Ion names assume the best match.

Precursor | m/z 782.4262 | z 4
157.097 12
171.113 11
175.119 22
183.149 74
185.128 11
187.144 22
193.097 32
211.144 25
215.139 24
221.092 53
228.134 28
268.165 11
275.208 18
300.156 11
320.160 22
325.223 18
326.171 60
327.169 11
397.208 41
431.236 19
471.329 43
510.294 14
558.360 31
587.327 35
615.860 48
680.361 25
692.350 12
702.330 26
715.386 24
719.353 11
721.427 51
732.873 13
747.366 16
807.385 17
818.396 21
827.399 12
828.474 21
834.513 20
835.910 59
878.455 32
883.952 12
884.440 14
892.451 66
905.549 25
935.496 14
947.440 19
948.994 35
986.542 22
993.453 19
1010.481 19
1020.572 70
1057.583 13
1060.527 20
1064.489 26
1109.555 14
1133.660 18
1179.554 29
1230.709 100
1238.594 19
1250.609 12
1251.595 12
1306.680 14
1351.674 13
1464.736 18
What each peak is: IG internal (171.11), PI-CO internal (183.15), AI internal (185.13), a2 (193.10), PI internal (211.14), b2 (221.09), PIG internal (268.17), y2 (275.21), IDA internal (300.16), b3 (320.16), PVK internal (325.22), PID internal (326.17), DAPI internal (397.21), y4 (471.33), PIDAI internal (510.29), y5 (558.36), y11^2 (615.86), b13^2 (702.33), y6 (721.43), b16-NH3^2 (827.40), y7 (834.51), b16^2 (835.91), b17^2 (892.45), y8 (905.55), b18^2 (948.99), y9 (1020.57), y10 (1133.66), y11 (1230.71)
Likeliest peptide: GYVSADKNRPEDAPIGLIPIDAIYSPVKK
Confidence in the match: confident
Other possibilities: none
Mods: none | Elemental formula: C142H228N36O43 | Precursor error: -0.1 ppm | Backbone bonds with an ion: 14 of 28 | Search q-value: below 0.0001 | Source protein: DNA-directed RNA polymerase subunit alpha (rpoA, Q5LW32) | Protein positions: 153-181 | Residues the ladder does not order: G1-Y2, S4-A13, P14-G16, P26-V27

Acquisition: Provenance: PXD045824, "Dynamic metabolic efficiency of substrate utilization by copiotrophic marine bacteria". The study's record names Alteromonas macleodii and Ruegeria pomeroyi DSS-3. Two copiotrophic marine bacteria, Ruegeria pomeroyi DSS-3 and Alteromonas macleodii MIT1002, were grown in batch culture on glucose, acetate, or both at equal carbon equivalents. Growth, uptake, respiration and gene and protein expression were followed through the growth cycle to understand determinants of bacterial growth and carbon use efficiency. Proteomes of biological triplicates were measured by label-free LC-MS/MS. Recorded for this sample: strain: DSS-3; material: cells; medium: glucose + acetate. Cleavage enzyme: trypsin. MS used: Orbitrap Fusion.